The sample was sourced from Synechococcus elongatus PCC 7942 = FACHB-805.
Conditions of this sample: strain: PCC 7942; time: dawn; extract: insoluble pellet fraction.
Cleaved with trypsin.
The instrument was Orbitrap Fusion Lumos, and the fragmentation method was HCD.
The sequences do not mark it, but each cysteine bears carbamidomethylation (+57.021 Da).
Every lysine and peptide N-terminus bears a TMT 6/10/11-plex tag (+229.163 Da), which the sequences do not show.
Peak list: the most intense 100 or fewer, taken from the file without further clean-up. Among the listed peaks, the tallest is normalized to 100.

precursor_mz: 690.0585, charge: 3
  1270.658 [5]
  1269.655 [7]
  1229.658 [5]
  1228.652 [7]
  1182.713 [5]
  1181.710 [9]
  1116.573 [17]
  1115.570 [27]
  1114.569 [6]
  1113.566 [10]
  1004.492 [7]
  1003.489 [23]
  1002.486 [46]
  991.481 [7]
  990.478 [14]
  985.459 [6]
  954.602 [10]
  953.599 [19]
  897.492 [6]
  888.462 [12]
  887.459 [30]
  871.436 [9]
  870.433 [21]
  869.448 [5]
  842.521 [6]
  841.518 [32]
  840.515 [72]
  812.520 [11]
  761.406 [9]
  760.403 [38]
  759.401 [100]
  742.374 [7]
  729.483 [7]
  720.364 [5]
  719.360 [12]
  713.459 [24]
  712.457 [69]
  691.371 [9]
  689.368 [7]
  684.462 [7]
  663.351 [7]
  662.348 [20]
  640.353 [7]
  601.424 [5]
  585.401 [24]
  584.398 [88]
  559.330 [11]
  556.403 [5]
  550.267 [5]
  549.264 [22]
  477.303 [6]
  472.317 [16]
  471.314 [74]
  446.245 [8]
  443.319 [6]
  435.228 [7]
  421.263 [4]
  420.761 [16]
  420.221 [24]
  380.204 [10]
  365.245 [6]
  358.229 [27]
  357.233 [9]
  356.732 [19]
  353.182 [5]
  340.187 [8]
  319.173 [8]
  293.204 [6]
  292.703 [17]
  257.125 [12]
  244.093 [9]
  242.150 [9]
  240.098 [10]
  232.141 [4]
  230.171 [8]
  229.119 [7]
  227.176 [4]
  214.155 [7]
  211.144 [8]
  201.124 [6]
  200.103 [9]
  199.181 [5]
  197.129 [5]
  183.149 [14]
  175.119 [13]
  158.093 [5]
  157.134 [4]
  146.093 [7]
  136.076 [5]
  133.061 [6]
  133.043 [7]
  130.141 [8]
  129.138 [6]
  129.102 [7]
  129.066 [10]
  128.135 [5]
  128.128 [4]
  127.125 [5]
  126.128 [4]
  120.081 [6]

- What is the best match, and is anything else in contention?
  QLLQQLLDQPLETSGR, probability 0.99

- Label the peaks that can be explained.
    759.401 y7
  584.398 b3
  471.314 b2
  840.515 b5
  712.457 b4
  1002.486 y9
  760.403 y7+i
  841.518 b5+i
  887.459 y8
  1115.570 y10
  358.229 b1
  585.401 b3+i
  420.221 y4
  713.459 b4+i
  1003.489 y9+i
  549.264 y5
  870.433 y8-17
  662.348 y6
  953.599 b6
  1116.573 y10+i
  472.317 b2+i
  183.149 internal PL-28
  175.119 y1
  257.125 internal QQ
  888.462 y8+i
  812.520 a5
  954.602 b6+i
  380.204 y7(2+)
  242.150 internal LQ
  244.093 internal DQ
  761.406 y7+2i
  871.436 y8-17+i
  1181.710 b8
  230.171 tag ion
  211.144 internal PL
  130.141 tag reporter
  340.187 internal PLE
  319.173 y3
  1004.492 y9+2i
  435.228 y8-18(2+)
  229.119 internal LD
  742.374 y7-17
  684.462 a4
  1228.652 y11
  214.155 internal LQ-28
  663.351 y6+i
  842.521 b5+2i
  129.138 tag reporter
  985.459 y9-17
  443.319 a2
  201.124 internal LD-28
  1182.713 b8+i
  199.181 internal LL-28
  556.403 a3
  127.125 tag reporter
  550.267 y5+i
  158.093 y1-17
  1229.658 y11+i
  869.448 y8-18
  128.135 tag reporter
  128.128 tag reporter
  126.128 tag reporter
  232.141 y2
  227.176 internal LL

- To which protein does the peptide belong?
  Signal recognition particle receptor FtsY (ftsY, Q31KB7), residues 290 to 305.

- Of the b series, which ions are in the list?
  b1, b2, b3, b4, b5, b6 and b8.

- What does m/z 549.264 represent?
  The peak at m/z 549.264 is the ion y5, which here means the last 5 residues (ETSGR), charge 1+.